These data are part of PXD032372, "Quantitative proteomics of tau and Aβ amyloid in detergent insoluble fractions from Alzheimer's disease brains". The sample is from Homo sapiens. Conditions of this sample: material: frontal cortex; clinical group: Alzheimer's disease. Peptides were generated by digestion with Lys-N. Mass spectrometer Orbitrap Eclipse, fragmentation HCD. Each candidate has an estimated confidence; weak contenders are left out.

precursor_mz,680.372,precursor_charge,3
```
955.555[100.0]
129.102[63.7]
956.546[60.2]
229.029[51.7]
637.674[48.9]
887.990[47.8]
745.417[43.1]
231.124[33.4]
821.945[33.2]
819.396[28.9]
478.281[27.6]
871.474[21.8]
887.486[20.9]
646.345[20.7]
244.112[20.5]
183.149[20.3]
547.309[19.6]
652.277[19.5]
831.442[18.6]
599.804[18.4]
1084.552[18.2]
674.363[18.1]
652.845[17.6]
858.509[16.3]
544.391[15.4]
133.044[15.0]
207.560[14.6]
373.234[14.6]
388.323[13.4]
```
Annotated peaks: 646.35: y5 | 745.42: y6 | 858.51: y7 | 955.56: y8 | 478.28: y8++ | 652.85: y11++ | 887.49: y15++ | 637.67: y16+++ | 1084.55: b9 | 821.95: y14-H2O++ | 674.36: precursor-H2O+++
Shortlist:
1) KHLEINPDHPIVETLRQ: fairly confident, 90%
Modifications: none
Formula: C90H147N27O27
Calculated monoisotopic mass: 2038.0960 Da
Protein: Heat shock protein HSP 90-beta (HSP90AB1, P08238)
Precursor neutral mass: 2038.094 Da